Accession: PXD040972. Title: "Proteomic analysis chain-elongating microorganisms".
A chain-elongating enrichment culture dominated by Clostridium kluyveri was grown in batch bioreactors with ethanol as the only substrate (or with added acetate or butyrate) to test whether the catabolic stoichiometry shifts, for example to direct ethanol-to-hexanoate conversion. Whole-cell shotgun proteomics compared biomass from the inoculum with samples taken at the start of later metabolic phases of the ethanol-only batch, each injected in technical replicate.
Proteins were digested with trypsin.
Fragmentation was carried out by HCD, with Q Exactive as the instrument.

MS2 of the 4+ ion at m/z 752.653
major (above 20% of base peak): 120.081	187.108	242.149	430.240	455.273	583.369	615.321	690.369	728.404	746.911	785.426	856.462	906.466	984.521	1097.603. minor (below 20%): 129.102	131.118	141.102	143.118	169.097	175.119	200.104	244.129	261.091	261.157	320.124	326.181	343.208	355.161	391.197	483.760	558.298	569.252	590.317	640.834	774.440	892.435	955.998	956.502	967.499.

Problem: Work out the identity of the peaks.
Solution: 615.321 = y6; 785.426 = y8; 856.462 = y9; 984.521 = y10; 120.081 = F immonium; 690.369 = b12++; 242.149 = internal QI; 1097.603 = y11; 430.240 = y4; 746.911 = b13++; 728.404 = y7; 906.466 = b16++; 343.208 = y3; 355.161 = internal PEQ; 558.298 = y5; 640.834 = b11++; 956.502 = b17++ iso1; 967.499 = y10-NH3; 175.119 = y1; 169.097 = internal PA; 320.124 = internal FGN(+0.98); 326.181 = y3-NH3; 955.998 = b17++; 141.102 = internal PA-CO; 483.760 = y10-H2O++; 200.104 = internal QA

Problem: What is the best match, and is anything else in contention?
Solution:
#1 RANVKPEQIDEVIFGN(+0.98)VIQAGLGQSPAR (fairly confident, 95%)

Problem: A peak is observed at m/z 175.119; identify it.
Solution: The m/z 175.119 peak is y1, meaning the last residue (R), charge 1+.